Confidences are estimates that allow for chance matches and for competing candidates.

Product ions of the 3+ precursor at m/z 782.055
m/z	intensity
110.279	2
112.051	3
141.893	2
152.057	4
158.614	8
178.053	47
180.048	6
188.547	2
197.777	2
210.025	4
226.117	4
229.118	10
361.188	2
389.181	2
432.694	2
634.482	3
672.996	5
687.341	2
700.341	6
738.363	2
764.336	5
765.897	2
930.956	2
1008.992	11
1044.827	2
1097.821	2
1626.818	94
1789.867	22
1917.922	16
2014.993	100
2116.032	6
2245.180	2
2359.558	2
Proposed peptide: IDTPGAYPGVGAEERGQSEAIAR (good)
Modified residues: none; Theoretical neutral mass: 2343.1455 Da; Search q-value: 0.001; Protein's organism: Escherichia coli; Neutral mass: 2343.143 Da; Peptide ends: one end was not made by the enzyme
Fragment matches:
687.341 → y13++
1626.818 → y16
1789.867 → y17
930.956 → y18++
1917.922 → y19
2014.993 → y20
2116.032 → y21
229.118 → b2
226.117 → int. PGA
389.181 → int. PGAY

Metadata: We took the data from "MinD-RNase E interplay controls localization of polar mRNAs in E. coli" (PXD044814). The sample under study is from Escherichia coli. Conditions of this sample: strain: chi1488 (minicell-producing); material: minicells (cell poles); extract: anti-GFP pull-down of MS2-GFP-bound RNA, on-bead tryptic digest. The protein sample was treated with trypsin for digestion. MS/MS acquired on Q Exactive Plus. Multiply charged fragments may be listed at their singly charged m/z, since the data were charge-deconvoluted.